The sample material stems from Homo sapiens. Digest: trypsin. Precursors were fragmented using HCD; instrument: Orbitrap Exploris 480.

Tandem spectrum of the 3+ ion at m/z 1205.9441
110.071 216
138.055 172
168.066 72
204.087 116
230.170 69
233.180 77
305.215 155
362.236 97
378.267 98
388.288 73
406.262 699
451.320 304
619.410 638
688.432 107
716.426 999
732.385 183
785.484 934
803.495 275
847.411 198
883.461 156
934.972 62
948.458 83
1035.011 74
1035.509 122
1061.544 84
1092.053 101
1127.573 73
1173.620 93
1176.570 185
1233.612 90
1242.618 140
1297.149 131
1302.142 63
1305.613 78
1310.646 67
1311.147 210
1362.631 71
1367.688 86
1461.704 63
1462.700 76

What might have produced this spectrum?
[+304.2071]-TPNDDTLDEGVGLVHSNIATEHIPS[+79.9663]PAK[+304.2071]
Conf.: almost certain

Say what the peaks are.
immonium H: 110.071
intact tag: 305.215
a1: 378.267
b1: 406.262
y1: 451.320
y3: 619.410
y4-H3PO4: 688.432
b4: 732.385
y5-H3PO4: 785.484
b5: 847.411
y5: 883.461
y14-NH3++: 934.972
b6: 948.458
b17++: 1035.011
b17++ isotope: 1035.509
b7: 1061.544
b8: 1176.570
b21-NH3++: 1233.612
b22-NH3++: 1302.142
b9: 1305.613
b22++: 1310.646
b10: 1362.631
b11: 1461.704
b11 isotope: 1462.700

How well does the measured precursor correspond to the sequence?
Taking 1205.9444 as the calculated m/z, the error equals -0.3 ppm.

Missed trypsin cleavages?
No, none.

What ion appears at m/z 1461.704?
Identity of m/z 1461.704: b11 - the first 11 residues (TPNDDTLDEGV), charge 1+.

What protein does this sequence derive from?
Hydroxymethylglutaryl-CoA synthase, cytoplasmic (HMGCS1, Q01581), residues 471 to 498.